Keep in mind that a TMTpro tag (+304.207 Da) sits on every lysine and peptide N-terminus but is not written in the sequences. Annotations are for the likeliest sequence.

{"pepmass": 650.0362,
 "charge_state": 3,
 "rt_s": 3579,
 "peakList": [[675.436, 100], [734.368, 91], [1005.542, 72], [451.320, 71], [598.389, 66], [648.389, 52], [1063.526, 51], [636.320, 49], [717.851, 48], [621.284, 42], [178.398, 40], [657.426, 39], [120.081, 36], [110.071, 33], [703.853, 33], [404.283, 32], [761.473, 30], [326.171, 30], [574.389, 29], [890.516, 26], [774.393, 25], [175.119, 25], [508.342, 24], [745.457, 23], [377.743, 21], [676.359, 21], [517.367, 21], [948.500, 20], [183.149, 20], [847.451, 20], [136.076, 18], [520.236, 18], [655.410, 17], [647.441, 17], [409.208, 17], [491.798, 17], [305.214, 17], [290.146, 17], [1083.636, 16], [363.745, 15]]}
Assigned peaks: 175.119 y1 | 290.146 y2 | 305.214 tag ion | 326.171 internal-PID | 404.283 b1 | 517.367 b2 | 520.236 y4 | 574.389 b3 | 621.284 y5 | 647.441 a4 | 657.426 b4-H2O | 675.436 b4 | 734.368 y6 | 847.451 y7 | 948.500 y8 | 1063.526 y9 | 1083.636 b8-H2O
Matches:
1. VLGTPIDTIITTEDR - confident, 99%
Modifications: only the fixed ones | Elemental formula: C79[13C]7H147N19[15N]2O29 | Calculated mass: 1947.0849 Da | Precursor error: +1.0 ppm | Bond coverage: 12 of 14 | Protein match: Multifunctional protein URA2 (URA2, P07259) | Position in protein: 544-558 | Organism: Saccharomyces cerevisiae

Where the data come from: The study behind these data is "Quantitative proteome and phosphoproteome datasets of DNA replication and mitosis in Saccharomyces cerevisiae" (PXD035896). Organism(s): Saccharomyces cerevisiae. Cells harvested by centrifugation, rinsed with 20% TCA, digested, TMT-labelled and multiplexed; proteome and phosphopeptide-enriched fractions analysed on Orbitrap Fusion Lumos and Orbitrap Eclipse. The sample: strain: W303; material: cells; genotype: wild type; medium: YEPD (yeast extract, peptone, glucose); method: TMT isobaric labelling. enzyme=trypsin. The spectra were recorded with HCD fragmentation.